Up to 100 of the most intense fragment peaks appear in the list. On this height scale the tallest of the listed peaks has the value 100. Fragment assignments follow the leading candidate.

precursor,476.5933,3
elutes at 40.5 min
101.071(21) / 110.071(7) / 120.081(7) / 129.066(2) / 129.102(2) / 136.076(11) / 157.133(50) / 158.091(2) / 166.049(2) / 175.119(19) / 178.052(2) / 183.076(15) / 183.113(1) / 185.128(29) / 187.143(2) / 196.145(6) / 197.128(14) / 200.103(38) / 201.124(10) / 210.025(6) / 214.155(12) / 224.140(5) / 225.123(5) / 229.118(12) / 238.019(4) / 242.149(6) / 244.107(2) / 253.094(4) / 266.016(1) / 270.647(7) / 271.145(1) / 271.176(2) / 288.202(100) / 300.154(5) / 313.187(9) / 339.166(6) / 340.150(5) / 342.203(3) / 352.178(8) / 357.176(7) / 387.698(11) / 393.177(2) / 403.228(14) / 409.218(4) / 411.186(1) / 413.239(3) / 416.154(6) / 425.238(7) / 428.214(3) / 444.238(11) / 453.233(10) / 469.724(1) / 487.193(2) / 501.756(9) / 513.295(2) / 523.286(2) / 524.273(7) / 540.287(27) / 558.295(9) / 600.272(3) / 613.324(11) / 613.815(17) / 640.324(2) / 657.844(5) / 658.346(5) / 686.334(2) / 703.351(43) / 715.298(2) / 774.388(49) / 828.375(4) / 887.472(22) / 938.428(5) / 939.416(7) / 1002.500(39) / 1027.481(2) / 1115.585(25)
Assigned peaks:
175.12  y1 +R
288.20  y2 +I
403.23  y3 +D
540.29  y4 +H
270.65  y4^2
703.35  y5 +Y
352.18  y5^2
774.39  y6 +A
387.70  y6^2
887.47  y7 +L
444.24  y7^2
1002.50  y8 +D
501.76  y8^2
1115.59  y9 +L
558.30  y9^2
657.84  y11^2 +AQ
185.13  b2 +IA
313.19  b3 +Q
158.09  y1-NH3
271.18  y2-NH3
613.32  y10-H2O^2
613.82  y10-NH3^2
523.29  b5-H2O
524.27  b5-NH3
157.13  a2
200.10  int(AQ)
201.12  int(LD-CO)
214.16  int(QL-CO)
229.12  int(LD)
242.15  int(QL)
253.09  int(HD)
300.15  int(DLA)
342.20  int(LDL)
357.18  int(QLD)
413.24  int(LDLA)
416.15  int(YHD)
428.21  int(AQLD)
487.19  int(AYHD)
101.07  Q immonium
110.07  H immonium
136.08  Y immonium
658.35  y11^2 M+1
Proposed sequence: IAQLDLAYHDIR
Posterior probability: 99%
Close rivals: none close
Theoretical neutral mass: 1426.7569 Da; Measured neutral mass: 1426.758 Da

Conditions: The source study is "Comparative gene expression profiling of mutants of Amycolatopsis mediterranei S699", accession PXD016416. This sample is of Amycolatopsis mediterranei S699 origin. Experimental condition: material: cells. Proteolytic enzyme: trypsin. Analysis was carried out on Q Exactive.